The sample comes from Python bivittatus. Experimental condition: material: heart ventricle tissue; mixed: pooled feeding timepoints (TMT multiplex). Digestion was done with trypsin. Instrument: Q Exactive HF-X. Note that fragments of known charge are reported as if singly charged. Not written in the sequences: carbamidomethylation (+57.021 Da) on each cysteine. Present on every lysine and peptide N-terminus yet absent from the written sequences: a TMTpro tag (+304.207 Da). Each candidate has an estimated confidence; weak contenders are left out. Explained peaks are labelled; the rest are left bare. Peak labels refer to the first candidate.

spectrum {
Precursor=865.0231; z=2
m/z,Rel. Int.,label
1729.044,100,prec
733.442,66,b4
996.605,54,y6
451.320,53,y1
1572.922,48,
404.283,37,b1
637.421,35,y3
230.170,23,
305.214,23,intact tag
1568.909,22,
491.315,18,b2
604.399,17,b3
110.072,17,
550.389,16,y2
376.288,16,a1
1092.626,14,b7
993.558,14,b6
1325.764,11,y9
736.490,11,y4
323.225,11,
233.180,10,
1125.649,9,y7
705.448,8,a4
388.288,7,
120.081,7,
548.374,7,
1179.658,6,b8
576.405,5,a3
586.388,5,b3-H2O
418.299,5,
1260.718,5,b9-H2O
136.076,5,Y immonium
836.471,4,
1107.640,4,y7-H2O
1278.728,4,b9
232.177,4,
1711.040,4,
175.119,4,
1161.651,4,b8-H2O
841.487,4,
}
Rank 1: VSLEPYVSVK (confidence 99%)
Elemental formula: C68[13C]14H135N13[15N]4O22; Source protein: Enoyl-[acyl-carrier-protein] reductase, mitochondrial (MECR, A0A9F2NIH0); Residues: 356-365; Species: Python bivittatus; Neutral mass: 1728.032 Da